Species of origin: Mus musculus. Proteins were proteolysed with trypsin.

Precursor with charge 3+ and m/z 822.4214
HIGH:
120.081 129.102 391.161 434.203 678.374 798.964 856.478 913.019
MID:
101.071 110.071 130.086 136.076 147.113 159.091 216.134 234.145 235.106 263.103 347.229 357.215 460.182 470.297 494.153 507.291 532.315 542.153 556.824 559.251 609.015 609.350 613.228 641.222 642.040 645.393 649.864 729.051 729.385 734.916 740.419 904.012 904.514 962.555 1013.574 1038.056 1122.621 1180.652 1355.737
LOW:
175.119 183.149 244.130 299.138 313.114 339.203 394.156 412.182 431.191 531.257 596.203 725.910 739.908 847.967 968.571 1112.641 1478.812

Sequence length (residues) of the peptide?
21 amino acid residues.

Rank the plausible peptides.
FDQC[Trioxidation]VLDKLGWVRPDLGQLSK - 0.90

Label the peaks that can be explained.
immonium Q 101.071; immonium F 120.081; y1-H2O 129.102; y1-NH3 130.086; y1 147.113; immonium W 159.091; y2-H2O 216.134; y2 234.145; a2 235.106; internal DK 244.130; b2 263.103; y3 347.229; internal LDK 357.215; b3 391.161; internal LDKL 470.297; internal DQC[Trioxidation]V 494.153; y9²⁺ 507.291; b4 542.153; y10²⁺ 556.824; a5 613.228; b5 641.222; y6 645.393; y11²⁺ 649.864; y12²⁺ 678.374; y13-H2O²⁺ 725.910; y13²⁺ 734.916; y14²⁺ 798.964; y15-NH3²⁺ 847.967; y15²⁺ 856.478; y16-H2O²⁺ 904.012; y16-NH3²⁺ 904.514; y16²⁺ 913.019; y17²⁺ 962.555; y9 1013.574; y18²⁺ 1038.056; y10 1112.641; y12 1355.737

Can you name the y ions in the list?
y1, y2, y3, y6, y9, y10, y11, y12, y13, y14, y15, y16, y17 and y18.

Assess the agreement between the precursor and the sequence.
Since the calculated m/z is 822.4213, the error works out to +0.1 ppm.

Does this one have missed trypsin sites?
After K8; 1 in total.

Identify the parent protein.
NADH dehydrogenase [ubiquinone] 1 alpha subcomplex subunit 8 (Ndufa8, Q9DCJ5), residues 107 to 127.